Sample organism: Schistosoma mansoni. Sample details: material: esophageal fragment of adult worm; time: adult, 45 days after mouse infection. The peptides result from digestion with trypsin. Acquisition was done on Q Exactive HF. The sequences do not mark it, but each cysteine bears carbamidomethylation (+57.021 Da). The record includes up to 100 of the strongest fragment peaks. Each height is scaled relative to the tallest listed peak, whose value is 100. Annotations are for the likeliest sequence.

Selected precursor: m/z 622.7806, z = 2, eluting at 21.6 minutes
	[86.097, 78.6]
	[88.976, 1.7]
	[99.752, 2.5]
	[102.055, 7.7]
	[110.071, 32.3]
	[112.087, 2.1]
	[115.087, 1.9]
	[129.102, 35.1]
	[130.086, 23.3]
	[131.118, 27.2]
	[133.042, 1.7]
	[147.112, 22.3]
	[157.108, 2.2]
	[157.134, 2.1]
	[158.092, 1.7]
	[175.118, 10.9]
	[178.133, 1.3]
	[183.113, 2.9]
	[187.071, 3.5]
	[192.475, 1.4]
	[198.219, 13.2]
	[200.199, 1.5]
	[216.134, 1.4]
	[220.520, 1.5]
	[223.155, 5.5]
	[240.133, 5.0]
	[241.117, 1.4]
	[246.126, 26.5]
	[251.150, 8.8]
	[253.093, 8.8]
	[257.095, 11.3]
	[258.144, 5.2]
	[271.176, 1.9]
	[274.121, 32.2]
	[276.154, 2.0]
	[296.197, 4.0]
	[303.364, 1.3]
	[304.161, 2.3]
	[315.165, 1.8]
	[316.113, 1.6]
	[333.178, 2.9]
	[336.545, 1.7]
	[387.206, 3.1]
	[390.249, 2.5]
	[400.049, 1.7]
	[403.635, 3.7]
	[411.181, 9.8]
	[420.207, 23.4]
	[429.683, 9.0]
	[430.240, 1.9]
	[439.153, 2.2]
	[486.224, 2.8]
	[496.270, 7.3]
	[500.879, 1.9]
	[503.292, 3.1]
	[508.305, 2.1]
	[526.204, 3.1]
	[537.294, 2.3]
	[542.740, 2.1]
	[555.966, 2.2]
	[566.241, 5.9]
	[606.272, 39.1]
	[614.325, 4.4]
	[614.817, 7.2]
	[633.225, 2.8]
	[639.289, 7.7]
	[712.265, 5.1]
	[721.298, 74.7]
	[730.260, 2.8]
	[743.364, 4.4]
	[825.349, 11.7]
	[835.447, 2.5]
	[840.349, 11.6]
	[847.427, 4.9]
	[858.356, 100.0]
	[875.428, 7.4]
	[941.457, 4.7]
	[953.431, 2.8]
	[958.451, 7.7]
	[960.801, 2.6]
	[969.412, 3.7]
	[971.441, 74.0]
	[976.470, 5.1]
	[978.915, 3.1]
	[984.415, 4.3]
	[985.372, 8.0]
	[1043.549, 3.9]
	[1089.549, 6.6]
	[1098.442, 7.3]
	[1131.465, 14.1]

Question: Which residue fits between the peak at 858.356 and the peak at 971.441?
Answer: Observed 113.085, residue mass 113.084, matched to leucine or isoleucine (L/I).

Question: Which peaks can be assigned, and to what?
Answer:
147.11	y1 +K
276.15	y2 +E
333.18	y3 +G
420.21	y4 +S
606.27	y6 +GE
721.30	y7 +D
858.36	y8 +H
429.68	y8^2+
971.44	y9 +L
486.22	y9^2+
1131.47	y10 +C
566.24	y10^2+
274.12	b2 +IC
387.21	b3 +L
639.29	b5 +HD
825.35	b7 +GE
969.41	b9 +SG
1098.44	b10 +E
129.10	y1-18
130.09	y1-17
258.14	y2-18
315.17	y3-18
840.35	y8-18
953.43	y9-18
246.13	a2
187.07	int GE
223.16	int LH-28
251.15	int LH
253.09	int HD
411.18	int CLH
439.15	int HDGE
526.20	int CLHD
86.10	imm L/I
102.06	imm E
110.07	imm H
133.04	imm C(cam)

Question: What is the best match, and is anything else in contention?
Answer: ICLHDGESGEK
Match confidence: confident, 99%
Also possible: none close
Likely also present: RLESQEQSIR (2+), giving y1 175.12, y4 503.29, b5 614.33, b6 743.36, y7 847.43, b8 958.45, y8 976.47, y9 1089.55